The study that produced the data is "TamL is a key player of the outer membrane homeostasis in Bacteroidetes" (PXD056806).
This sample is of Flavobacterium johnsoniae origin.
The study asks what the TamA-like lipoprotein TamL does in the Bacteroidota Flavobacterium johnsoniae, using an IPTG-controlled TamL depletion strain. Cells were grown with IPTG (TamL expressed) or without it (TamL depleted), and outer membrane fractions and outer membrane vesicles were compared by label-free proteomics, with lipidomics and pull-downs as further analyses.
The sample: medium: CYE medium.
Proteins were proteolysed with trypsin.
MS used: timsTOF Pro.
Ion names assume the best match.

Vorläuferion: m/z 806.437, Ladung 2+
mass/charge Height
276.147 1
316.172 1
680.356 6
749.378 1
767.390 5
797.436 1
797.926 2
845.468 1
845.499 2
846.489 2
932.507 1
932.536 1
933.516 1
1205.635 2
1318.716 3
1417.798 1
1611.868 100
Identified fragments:
845.499  y7
932.507  y8
1205.635  y10
1318.716  y11
1417.798  y12
680.356  b6
767.390  b7
276.147  b3-H2O
749.378  b7-H2O
797.436  parent-H2O^2
797.926  parent-NH3^2
1611.868  parent
Proposed peptides:
  HGVLC(cam)ISPLLEAFR (confidence 0.90)
Formula: C73H118N20O19S | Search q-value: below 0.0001 | Precursor neutral mass: 1610.859 Da | Residues whose order the peaks leave open: H1-G2, C5-I6, P8-R14